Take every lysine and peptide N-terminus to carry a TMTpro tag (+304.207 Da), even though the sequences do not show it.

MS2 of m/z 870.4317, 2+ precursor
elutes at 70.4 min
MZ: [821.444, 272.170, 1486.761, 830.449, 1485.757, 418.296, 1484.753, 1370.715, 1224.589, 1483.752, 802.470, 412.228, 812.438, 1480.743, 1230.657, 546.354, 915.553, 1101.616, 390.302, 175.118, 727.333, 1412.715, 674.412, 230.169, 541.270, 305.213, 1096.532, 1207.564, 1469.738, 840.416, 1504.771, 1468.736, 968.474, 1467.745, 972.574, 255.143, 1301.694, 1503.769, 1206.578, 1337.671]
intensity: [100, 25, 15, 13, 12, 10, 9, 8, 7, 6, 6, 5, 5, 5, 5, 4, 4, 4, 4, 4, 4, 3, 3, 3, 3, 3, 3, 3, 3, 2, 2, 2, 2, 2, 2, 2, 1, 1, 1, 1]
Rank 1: IQQQLGEEAS(+79.97)PR
Confidence in the match: 0.99
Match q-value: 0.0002
Peaks accounted for: 175.118 [y1], 272.170 [y2], 418.296 [b1], 546.354 [b2], 674.412 [b3], 802.470 [b4], 915.553 [b5], 972.574 [b6], 1101.616 [b7], 1230.657 [b8], 1301.694 [b9], 255.143 [y2-NH3], 412.228 [y4-H3PO4], 541.270 [y5-H3PO4], 727.333 [y7-H3PO4], 840.416 [y8-H3PO4], 968.474 [y9-H3PO4], 1096.532 [y10-H3PO4], 1224.589 [y11-H3PO4], 1370.715 [b10-H3PO4], 390.302 [a1], 821.444 [parent-H3PO4++], 305.213 [whole tag]

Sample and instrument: Protein cleavage by trypsin. MS/MS fragmentation: HCD.